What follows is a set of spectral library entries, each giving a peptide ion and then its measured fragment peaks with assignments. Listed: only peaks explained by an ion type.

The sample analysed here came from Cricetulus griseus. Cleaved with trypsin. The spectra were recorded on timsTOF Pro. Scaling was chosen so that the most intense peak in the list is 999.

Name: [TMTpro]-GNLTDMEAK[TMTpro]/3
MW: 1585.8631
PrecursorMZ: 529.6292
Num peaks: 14
104.05 70 M immonium
305.21 179 tag ion
362.24 70 b1+
448.28 251 a2+
451.32 280 y1+
476.28 999 b2+
522.36 379 y2+
561.36 106 a3+
589.36 103 b3+
633.39 53 y3-H2O+
651.39 133 y3+
672.39 33 b4-H2O+
690.41 138 b4+
805.43 389 b5+
Reliability: 0.99

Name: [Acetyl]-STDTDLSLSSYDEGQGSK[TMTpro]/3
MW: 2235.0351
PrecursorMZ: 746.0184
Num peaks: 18
102.05 164 a1+
328.11 71 b3-H2O+
447.17 106 b4+
451.32 274 y1+
538.35 141 y2+
544.19 205 b5-H2O+
562.20 74 b5+
595.37 999 y3+
657.28 103 b6-H2O+
706.41 85 y4-NH3+
723.43 204 y4+
744.30 71 b7-H2O+
762.32 87 b7+
763.42 170 y5-NH3+
772.39 60 y12-H2O++
780.46 267 y5+
909.50 141 y6+
1170.55 79 y8-NH3+
Reliability: 0.99